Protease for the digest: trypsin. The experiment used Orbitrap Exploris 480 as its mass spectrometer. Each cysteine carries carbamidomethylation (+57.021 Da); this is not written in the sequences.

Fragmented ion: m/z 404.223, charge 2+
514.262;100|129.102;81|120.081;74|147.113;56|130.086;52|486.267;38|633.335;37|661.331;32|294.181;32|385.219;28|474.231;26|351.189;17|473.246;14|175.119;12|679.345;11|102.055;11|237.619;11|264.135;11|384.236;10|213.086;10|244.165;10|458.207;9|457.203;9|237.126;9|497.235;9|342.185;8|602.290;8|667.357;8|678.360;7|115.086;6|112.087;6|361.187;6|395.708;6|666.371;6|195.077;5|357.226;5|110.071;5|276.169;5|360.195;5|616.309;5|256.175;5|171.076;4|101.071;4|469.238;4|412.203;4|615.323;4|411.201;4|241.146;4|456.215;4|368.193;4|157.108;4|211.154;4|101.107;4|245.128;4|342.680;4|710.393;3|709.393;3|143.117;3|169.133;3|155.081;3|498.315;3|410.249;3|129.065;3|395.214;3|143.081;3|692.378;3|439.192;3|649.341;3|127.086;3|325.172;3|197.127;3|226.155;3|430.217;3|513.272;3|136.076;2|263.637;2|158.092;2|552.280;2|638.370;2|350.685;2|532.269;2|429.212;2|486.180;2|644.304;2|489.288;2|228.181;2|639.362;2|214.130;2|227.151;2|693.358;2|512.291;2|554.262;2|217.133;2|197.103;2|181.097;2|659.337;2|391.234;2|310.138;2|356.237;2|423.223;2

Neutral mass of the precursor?
Mass (neutral) 806.431 Da, computed as (m/z − 1.00728) × 2.

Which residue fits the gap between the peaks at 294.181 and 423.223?
The residue matching the gap of 129.042 is glutamine (Q) with deamidation, residue mass 129.043.

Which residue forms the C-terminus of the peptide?
Lysine (K)

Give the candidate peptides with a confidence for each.
1. KQGAQ[+0.9840]FK (prob. 0.85)

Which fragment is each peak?
101.071 -> imm(Q); 101.107 -> a1; 120.081 -> imm(F); 129.065 -> int GA; 129.102 -> y1-H2O; 130.086 -> y1-NH3; 147.113 -> y1; 276.169 -> y2-H2O; 294.181 -> y2; 357.226 -> a4; 368.193 -> b4-NH3; 385.219 -> b4; 395.214 -> parent-H2O^2+; 395.708 -> parent-NH3^2+; 423.223 -> y3; 486.267 -> a5; 497.235 -> b5-NH3; 514.262 -> b5; 633.335 -> a6; 644.304 -> b6-NH3; 661.331 -> b6; 679.345 -> y6

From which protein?
Nuclear pore complex protein Nup98-Nup96 (NUP98, P52948), residues 858 to 864.

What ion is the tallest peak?
The peak at m/z 514.262 is b5: the first 5 residues (KQGAQ), charge 1+.

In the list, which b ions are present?
b4, b5 and b6.